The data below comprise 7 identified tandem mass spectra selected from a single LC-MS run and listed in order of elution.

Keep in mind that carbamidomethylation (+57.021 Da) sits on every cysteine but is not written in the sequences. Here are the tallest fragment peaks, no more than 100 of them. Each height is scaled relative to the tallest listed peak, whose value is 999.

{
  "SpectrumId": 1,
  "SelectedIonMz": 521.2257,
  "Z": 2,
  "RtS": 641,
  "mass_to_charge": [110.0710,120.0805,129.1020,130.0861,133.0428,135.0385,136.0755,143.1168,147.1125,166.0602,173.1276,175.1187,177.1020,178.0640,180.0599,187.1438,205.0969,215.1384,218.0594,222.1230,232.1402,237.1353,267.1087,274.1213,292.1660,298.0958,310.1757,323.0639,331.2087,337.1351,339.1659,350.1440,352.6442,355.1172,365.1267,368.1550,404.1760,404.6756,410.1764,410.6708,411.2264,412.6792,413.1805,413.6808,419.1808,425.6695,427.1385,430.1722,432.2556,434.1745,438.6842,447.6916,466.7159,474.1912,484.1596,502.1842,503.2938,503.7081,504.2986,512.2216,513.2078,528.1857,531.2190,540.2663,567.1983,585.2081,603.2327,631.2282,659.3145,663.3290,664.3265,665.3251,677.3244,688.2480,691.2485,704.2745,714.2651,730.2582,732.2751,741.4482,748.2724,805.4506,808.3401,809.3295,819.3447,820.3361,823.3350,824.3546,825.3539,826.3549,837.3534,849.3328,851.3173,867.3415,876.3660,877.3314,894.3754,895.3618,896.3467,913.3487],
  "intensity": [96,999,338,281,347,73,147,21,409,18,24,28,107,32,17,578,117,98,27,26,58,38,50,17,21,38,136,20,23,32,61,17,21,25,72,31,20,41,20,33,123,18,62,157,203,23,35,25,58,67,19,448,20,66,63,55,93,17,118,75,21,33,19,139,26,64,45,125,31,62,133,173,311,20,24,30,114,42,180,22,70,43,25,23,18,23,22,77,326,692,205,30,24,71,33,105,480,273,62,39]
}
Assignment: FGCHETYK (very strong)
Cleavages seen: 7 of 7
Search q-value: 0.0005
Protein: Beta-2-glycoprotein 1 (Apoh, P26644)
Species: Rattus norvegicus
Measured neutral mass: 1040.437 Da
Annotated peaks:
imm H	110.0710
imm F	120.0805
y1-H2O	129.1020
y1-NH3	130.0861
imm C(cam)	133.0428
imm Y	136.0755
y1	147.1125
a2	177.1020
b2	205.0969
int(GC)	218.0594
int(HE)	267.1087
y2-H2O	292.1660
int(CH)	298.0958
y2	310.1757
a3	337.1351
y5++	339.1659
int(HET-H2O)	350.1440
int(GCH)	355.1172
b3	365.1267
int(HET)	368.1550
y6-H2O++	410.1764
y6-NH3++	410.6708
y3	411.2264
y6++	419.1808
int(CHE)	427.1385
y7-H2O++	438.6842
y7++	447.6916
a4	474.1912
int(GCHE)	484.1596
b4	502.1842
p-H2O++	512.2216
int(CHET)	528.1857
int(HETY)	531.2190
y4	540.2663
a5	603.2327
b5	631.2282
y5-H2O	659.3145
y5	677.3244
b6-H2O	714.2651
b6	732.2751
y6-H2O	819.3447
y6	837.3534
y7-H2O	876.3660
b7-H2O	877.3314
y7	894.3754

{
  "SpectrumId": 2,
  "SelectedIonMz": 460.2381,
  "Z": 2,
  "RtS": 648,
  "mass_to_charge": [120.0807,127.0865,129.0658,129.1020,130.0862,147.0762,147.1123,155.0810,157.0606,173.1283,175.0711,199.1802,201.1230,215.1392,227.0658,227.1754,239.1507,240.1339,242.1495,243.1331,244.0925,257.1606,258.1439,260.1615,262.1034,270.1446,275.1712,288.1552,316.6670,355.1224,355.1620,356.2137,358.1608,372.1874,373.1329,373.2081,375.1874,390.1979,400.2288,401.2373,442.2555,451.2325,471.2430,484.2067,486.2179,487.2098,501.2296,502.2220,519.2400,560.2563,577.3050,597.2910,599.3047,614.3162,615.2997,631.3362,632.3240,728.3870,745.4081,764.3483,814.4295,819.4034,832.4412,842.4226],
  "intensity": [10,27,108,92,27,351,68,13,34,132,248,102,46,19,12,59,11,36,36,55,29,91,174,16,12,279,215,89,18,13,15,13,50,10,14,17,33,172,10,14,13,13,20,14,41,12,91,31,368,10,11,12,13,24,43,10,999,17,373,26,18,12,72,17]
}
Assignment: SSILEDQK (very strong)
Cleavages seen: 7 of 7
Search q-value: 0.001
Protein: Fibrinogen beta chain (Fgb, P14480)
Species: Rattus norvegicus
Measured neutral mass: 918.462 Da
Annotated peaks:
y1-H2O	129.1020
y1-NH3	130.0862
a2	147.0762
y1	147.1123
b2-H2O	157.0606
int(SI-CO)	173.1283
b2	175.0711
int(IL-CO)	199.1802
int(SI)	201.1230
int(LE-CO)	215.1392
int(IL)	227.1754
int(LE)	243.1331
int(DQ)	244.0925
y2-H2O	257.1606
y2-NH3	258.1439
a3	260.1615
b3-H2O	270.1446
y2	275.1712
b3	288.1552
y5++	316.6670
int(EDQ-H2O)	355.1224
int(LED)	358.1608
y3-H2O	372.1874
int(EDQ)	373.1329
y6++	373.2081
y3	390.1979
b4	401.2373
p-H2O++	451.2325
int(ILED)	471.2430
int(LEDQ)	486.2179
y4-H2O	501.2296
y4	519.2400
y5-H2O	614.3162
y5-NH3	615.2997
y5	632.3240
y6-NH3	728.3870
y6	745.4081
y7-H2O	814.4295
y7	832.4412

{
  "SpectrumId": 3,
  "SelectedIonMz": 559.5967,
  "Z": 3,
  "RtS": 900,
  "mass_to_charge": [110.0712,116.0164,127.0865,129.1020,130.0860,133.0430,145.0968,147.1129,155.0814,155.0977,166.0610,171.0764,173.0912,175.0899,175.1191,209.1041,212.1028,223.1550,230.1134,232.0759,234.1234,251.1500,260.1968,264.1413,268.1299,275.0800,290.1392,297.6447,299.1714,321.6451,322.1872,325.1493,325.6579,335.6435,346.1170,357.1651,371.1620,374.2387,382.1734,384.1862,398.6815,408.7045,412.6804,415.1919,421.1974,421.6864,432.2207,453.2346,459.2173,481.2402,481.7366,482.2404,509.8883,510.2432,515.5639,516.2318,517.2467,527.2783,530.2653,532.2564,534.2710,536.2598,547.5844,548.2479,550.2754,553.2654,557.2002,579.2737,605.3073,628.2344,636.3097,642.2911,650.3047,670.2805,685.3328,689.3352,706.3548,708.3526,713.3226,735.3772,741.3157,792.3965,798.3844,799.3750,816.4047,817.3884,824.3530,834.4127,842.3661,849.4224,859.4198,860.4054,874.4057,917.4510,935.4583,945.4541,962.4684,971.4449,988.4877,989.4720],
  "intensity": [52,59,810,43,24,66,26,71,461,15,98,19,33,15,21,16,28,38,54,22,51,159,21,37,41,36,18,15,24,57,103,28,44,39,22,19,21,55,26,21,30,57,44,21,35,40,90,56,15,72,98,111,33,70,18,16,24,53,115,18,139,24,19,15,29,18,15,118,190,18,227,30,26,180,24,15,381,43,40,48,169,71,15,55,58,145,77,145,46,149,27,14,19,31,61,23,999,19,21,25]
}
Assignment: IHAMGCATQTACNLK at M+1 (very strong)
Cleavages seen: 11 of 14
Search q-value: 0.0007
Measured neutral mass: 1675.768 Da (M+1 peak)
Annotated peaks:
imm H	110.0712
y1-H2O	129.1020
y1-NH3	130.0860
imm C(cam)	133.0430
y1	147.1129
a2	223.1550
b2	251.1500
y2	260.1968
b3	322.1872
b6++	335.6435
int(ACN)	346.1170
b7++	371.1620
y3	374.2387
y7-H2O++	408.7045
b8-H2O++	412.6804
b8++	421.6864
y4-NH3	517.2467
y4	534.2710
y5	605.3073
b6	670.2805
y6-NH3	689.3352
y6	706.3548
y13++	713.3226
b7	741.3157
y7-H2O	816.4047
y7-NH3	817.3884
b8-H2O	824.3530
y7	834.4127
b8	842.3661
y8-H2O	917.4510
y8	935.4583
y9-H2O	988.4877
y9-NH3	989.4720

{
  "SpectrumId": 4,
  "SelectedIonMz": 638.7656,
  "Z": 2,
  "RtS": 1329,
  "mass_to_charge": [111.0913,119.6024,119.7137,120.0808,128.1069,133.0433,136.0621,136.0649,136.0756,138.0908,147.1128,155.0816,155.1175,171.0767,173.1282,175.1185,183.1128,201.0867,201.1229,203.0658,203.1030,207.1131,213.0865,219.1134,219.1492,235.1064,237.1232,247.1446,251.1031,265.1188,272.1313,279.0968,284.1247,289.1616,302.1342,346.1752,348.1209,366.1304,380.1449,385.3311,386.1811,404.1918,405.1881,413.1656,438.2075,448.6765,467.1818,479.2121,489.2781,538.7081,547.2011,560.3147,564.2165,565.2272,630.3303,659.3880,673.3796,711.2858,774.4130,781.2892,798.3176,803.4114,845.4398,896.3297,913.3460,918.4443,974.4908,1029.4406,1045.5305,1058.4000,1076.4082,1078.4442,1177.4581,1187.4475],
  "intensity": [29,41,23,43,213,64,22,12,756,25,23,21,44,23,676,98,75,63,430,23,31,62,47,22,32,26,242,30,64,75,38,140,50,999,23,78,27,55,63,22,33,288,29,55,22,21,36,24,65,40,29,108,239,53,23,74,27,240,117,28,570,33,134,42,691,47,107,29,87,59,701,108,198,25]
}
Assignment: VTYDSFCN(deam)NR (very strong)
Cleavages seen: 9 of 9
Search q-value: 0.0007
Protein: Integrin beta (Itgb2, A0A9K3Y824)
Species: Rattus norvegicus
Measured neutral mass: 1275.517 Da
Annotated peaks:
imm F	120.0808
imm C(cam)	133.0433
imm Y	136.0756
a2	173.1282
y1	175.1185
b2-H2O	183.1128
b2	201.1229
int(DS)	203.0658
int(SF-CO)	207.1131
int(SF)	235.1064
int(TY-CO)	237.1232
int(YD-CO)	251.1031
int(TY)	265.1188
y2-NH3	272.1313
int(YD)	279.0968
y2	289.1616
b3-H2O	346.1752
int(YDS-H2O)	348.1209
int(YDS)	366.1304
int(TYD)	380.1449
y3	404.1918
b4	479.2121
y8++	538.7081
y4	564.2165
y5	711.2858
y6-NH3	781.2892
y6	798.3176
y7	913.3460
y8-H2O	1058.4000
y8	1076.4082
y9	1177.4581

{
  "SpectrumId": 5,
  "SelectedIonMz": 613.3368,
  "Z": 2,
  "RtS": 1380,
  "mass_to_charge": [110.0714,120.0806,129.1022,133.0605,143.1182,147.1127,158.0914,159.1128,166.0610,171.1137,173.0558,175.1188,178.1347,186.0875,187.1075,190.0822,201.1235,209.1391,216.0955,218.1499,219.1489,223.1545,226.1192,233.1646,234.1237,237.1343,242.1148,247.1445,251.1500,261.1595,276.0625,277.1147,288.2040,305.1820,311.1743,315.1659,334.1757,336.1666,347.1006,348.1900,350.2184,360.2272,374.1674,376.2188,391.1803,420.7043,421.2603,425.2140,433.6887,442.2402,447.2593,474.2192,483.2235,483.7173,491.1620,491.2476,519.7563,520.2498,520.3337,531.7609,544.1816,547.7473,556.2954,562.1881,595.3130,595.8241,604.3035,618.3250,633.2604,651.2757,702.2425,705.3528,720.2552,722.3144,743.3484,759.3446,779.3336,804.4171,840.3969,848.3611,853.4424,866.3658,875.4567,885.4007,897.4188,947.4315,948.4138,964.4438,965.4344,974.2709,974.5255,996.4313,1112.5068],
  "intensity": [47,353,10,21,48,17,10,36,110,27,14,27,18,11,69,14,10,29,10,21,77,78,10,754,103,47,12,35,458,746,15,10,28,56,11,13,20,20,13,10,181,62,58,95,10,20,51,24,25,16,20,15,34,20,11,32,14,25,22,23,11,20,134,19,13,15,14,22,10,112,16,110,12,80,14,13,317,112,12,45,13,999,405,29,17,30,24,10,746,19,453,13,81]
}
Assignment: LHVAVSSNELR at M+1 (very strong)
Cleavages seen: 8 of 10
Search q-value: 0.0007
Protein: Sialic acid binding Ig like lectin 1 (Siglec1, A0ABK0M248)
Species: Rattus norvegicus
Measured neutral mass: 1224.659 Da (M+1 peak)
Annotated peaks:
imm H	110.0714
y1-NH3	158.0914
y1	175.1188
a2	223.1545
b2	251.1500
y2	288.2040
b3	350.2184
y10++	556.2954
y5	618.3250
y6	705.3528
y7	804.4171
y8	875.4567
y9	974.5255

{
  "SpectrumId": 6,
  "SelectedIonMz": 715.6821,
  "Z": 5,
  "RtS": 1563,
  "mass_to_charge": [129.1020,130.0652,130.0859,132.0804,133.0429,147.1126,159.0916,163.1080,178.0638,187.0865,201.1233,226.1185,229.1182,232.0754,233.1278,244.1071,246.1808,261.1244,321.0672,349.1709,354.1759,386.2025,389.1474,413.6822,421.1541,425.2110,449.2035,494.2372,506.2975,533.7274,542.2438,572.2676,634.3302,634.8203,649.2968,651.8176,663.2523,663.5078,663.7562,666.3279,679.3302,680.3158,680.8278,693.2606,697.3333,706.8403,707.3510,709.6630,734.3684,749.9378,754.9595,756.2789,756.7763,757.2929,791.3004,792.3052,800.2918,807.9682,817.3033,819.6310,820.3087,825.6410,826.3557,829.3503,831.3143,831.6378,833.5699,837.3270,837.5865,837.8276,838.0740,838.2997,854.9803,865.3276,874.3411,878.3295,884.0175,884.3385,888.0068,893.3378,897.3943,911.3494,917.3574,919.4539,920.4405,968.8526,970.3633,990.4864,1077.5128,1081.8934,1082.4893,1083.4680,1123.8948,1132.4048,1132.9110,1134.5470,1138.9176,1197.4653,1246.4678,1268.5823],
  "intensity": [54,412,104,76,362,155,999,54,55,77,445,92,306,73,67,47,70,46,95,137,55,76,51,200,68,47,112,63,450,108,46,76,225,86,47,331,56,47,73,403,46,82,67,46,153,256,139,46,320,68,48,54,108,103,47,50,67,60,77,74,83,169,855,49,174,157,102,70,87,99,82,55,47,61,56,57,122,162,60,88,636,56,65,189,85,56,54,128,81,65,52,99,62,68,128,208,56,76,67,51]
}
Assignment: VECGAGHFCHDNQSCCKDSQGGWACCPYVK (strong)
Cleavages seen: 10 of 29
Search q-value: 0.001
Protein: Progranulin (Grn, P23785)
Species: Rattus norvegicus
Measured neutral mass: 3573.374 Da
Annotated peaks:
y1-H2O	129.1020
y1-NH3	130.0859
imm C(cam)	133.0429
y1	147.1126
imm W	159.0916
a2	201.1233
b2	229.1182
int(AC)	232.0754
int(PY-CO)	233.1278
int(GW)	244.1071
y2	246.1808
int(PY)	261.1244
int(CC)	321.0672
b3	389.1474
y6++	413.6822
int(CPY)	421.1541
y7++	449.2035
y4	506.2975
y8-NH3++	533.7274
y8++	542.2438
y5-NH3	649.2968
y5	666.3279
b14-H2O++	791.3004
y6	826.3557
b22+++	831.3143
b23+++	893.3378
y7	897.3943
b25+++	970.3633
b18++	1081.8934
y8	1083.4680
b22++	1246.4678

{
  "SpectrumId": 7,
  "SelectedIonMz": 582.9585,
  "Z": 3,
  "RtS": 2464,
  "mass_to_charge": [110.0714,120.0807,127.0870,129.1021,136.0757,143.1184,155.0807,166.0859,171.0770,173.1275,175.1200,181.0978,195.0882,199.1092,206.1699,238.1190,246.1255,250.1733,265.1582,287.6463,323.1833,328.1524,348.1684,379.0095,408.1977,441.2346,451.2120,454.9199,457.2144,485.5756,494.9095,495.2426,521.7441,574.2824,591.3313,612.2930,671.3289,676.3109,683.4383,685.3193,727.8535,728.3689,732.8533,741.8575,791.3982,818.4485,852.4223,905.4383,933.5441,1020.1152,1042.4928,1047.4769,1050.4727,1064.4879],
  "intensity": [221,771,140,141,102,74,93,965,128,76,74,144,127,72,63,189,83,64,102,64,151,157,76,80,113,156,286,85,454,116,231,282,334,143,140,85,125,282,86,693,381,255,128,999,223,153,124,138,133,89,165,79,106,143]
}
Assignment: HGKPECPVHPTELVF (very strong)
Cleavages seen: 7 of 14
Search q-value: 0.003
Protein: Collagen type VI alpha 6 chain (Col6a6, D3ZL10)
Species: Rattus norvegicus
Measured neutral mass: 1745.854 Da
Annotated peaks:
imm H	110.0714
imm F	120.0807
y1	166.0859
int(PT-H2O)	181.0978
b2	195.0882
int(PT)	199.1092
y2	265.1582
b3	323.1833
int(PTE)	328.1524
int(PTEL)	441.2346
b9++	521.7441
b11-NH3++	612.2930
b12-H2O++	676.3109
b12++	685.3193
b13-H2O++	732.8533
b13++	741.8575
b14++	791.3982
b8	905.4383
b9	1042.4928

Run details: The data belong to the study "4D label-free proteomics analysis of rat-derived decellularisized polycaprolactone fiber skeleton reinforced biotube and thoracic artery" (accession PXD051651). Origin (species): Rattus norvegicus. Recorded for this sample: material: decellularized polycaprolactone fiber reinforced biotube. Protease used: trypsin. Instrument used: Orbitrap Fusion. Fragmentation used: HCD.